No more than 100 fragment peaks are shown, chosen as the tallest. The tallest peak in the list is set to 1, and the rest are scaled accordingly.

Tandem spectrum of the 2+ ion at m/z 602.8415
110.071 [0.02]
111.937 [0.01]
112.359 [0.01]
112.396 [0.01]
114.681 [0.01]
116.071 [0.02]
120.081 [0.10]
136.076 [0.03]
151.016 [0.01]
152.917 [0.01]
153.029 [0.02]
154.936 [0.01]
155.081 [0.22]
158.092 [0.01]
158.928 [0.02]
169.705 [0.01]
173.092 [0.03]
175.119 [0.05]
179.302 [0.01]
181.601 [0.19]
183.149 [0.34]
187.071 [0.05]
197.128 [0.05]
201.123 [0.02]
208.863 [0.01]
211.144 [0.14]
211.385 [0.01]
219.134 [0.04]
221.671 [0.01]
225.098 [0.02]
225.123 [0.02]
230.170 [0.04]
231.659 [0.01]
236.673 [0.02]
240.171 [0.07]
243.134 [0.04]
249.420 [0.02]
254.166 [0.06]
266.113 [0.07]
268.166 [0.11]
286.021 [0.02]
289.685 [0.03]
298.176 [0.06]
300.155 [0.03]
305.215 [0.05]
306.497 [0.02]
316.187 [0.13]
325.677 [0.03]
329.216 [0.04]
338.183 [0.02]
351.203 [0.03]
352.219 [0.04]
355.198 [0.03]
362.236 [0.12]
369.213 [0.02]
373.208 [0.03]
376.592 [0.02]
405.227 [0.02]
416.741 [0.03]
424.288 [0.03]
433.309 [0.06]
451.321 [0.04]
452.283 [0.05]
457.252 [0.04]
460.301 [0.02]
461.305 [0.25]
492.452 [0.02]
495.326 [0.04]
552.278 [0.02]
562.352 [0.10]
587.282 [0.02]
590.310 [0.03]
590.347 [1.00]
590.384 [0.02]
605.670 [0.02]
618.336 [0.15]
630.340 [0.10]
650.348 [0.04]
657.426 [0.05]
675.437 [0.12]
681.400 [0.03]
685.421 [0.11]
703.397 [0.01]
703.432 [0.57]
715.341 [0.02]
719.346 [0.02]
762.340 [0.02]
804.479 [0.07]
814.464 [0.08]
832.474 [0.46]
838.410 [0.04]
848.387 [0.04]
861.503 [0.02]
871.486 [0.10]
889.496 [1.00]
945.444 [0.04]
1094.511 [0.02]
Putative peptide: [TMTpro]-GVEIEGPLS, probability 99%
Calculated monoisotopic mass: 1203.6672 Da
Cleavages seen: 7 of 8
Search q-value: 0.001
Precursor neutral mass: 1203.668 Da
Order not fixed by the main ion series: L8-S9
Annotated peaks: b6 889.496; b3 590.347; b4 703.432; b5 832.474; int. PL-CO 183.149; b2 461.305; int. GP 155.081; int. PL 211.144; y3 316.187; a4 675.437; b1 362.236; int. GPL 268.166; b4-H2O 685.421; a3 562.352; b6-H2O 871.486; b5-H2O 814.464; a5 804.479; a2 433.309; y3-H2O 298.176; cleaved tag 305.215; int. EG 187.071; int. EI 243.134; y2 219.134; y4-H2O 355.198; y4 373.208; int. IEG 300.155; a6 861.503; int. EI-H2O 225.123; y2-H2O 201.123

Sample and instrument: Source species: Mus musculus. Conditions of this sample: multiplex: pooled TMTpro-16plex channels of mixed experimental conditions. Protein digestion was performed with trypsin. The mass spectrometer used was Orbitrap Eclipse, with HCD as the fragmentation method.